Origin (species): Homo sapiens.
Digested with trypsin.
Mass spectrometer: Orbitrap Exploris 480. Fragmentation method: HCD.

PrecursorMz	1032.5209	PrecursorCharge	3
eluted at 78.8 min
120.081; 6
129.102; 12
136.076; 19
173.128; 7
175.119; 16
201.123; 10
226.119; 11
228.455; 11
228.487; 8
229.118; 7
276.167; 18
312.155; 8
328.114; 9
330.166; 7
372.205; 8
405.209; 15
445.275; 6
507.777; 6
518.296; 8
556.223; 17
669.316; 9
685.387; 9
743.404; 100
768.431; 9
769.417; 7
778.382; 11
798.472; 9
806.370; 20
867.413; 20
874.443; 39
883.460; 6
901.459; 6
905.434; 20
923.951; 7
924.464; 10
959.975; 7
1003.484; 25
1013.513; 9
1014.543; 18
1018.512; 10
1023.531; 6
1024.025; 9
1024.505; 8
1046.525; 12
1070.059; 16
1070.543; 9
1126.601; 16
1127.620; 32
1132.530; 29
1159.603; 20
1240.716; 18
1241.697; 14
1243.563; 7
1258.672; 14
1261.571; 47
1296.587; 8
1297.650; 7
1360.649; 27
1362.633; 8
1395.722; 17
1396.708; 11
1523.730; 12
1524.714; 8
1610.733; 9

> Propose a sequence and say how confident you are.
VTEISKENLLIGSTSYVEEEMPQIETR, 99%

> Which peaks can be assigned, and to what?
175.12 is y1, 276.17 is y2, 405.21 is y3, 518.30 is y4, 743.40 is y6, 372.21 is y6++, 874.44 is y7, 1003.48 is y8, 1132.53 is y9, 1261.57 is y10, 1360.65 is y11, 1610.73 is y13, 201.12 is b2, 330.17 is b3, 901.46 is b8, 1014.54 is b9, 507.78 is b9++, 1127.62 is b10, 1240.72 is b11, 1243.56 is y10-H2O, 312.16 is b3-H2O, 769.42 is b7-H2O, 883.46 is b8-H2O, 173.13 is a2, 226.12 is int. PQ, 229.12 is int. VE, 136.08 is Y immonium

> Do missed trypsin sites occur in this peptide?
Missed cleavage count: 1; located after K6.

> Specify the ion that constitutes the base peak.
The signal at m/z 743.404 corresponds to y6, namely the last 6 residues (PQIETR), charge 1+.

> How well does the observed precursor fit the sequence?
m/z calculated: 1032.5199. Resulting error: +0.9 ppm.

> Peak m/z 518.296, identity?
m/z 518.296 is labelled y4, which refers to the last 4 residues (IETR), charge 1+.